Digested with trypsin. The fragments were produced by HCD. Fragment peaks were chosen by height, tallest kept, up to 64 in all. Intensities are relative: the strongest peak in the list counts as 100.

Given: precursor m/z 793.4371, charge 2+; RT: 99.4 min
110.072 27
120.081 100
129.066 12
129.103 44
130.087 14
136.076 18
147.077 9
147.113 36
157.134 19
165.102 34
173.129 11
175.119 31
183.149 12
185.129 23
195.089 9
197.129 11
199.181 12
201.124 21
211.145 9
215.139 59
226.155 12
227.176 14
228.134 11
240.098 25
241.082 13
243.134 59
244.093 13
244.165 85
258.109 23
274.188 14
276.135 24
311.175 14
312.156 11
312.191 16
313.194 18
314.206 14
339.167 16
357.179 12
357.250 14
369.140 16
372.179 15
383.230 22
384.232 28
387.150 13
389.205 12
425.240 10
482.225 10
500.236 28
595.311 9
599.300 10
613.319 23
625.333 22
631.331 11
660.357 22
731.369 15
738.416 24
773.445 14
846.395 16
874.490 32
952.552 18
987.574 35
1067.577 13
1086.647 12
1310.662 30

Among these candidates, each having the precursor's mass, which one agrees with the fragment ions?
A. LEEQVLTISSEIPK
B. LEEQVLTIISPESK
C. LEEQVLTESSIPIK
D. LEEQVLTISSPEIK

A

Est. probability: 0.99
Peak identities: y1 (147.113), y2 (244.165), y3 (357.250), y6 (660.357), y7 (773.445), y8 (874.490), y9 (987.574), y10 (1086.647), b2 (243.134), b3 (372.179), b4 (500.236), b5 (599.300), y1-18 (129.103), y1-17 (130.087), y2-18 (226.155), b4-18 (482.225), a2 (215.139), internal-VLT (314.206), internal-EQV-18 (339.167), internal-EQV (357.179), internal-EEQ-18 (369.140), internal-EEQ (387.150), internal-TISS (389.205)